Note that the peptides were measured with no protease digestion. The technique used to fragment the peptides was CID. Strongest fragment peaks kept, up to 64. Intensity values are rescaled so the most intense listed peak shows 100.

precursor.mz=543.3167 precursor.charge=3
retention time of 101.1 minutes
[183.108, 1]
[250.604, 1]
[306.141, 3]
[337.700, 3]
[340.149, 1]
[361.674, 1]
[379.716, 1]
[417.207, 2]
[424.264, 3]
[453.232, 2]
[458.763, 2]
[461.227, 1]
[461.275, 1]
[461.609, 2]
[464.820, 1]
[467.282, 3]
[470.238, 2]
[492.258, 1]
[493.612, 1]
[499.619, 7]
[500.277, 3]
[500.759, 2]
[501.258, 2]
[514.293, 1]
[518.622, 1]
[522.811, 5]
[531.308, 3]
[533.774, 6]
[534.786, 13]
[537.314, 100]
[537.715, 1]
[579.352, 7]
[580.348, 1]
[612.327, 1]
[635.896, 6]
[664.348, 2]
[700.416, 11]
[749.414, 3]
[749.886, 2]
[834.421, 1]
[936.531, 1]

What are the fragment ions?
y5++ (337.700) | y7++ +IE (458.763) | y8++ +K (522.811) | y9++ +L (579.352) | y10++ +L (635.896) | y10+++ (424.264) | y11++ +E (700.416) | y11+++ (467.282) | y8-NH3++ (514.293) | b3-H2O (340.149) | b4-H2O (453.232) | b8-H2O (936.531) | parent-H2O+++ (537.314)

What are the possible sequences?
{"EVELLKIERRTEL": "99%"}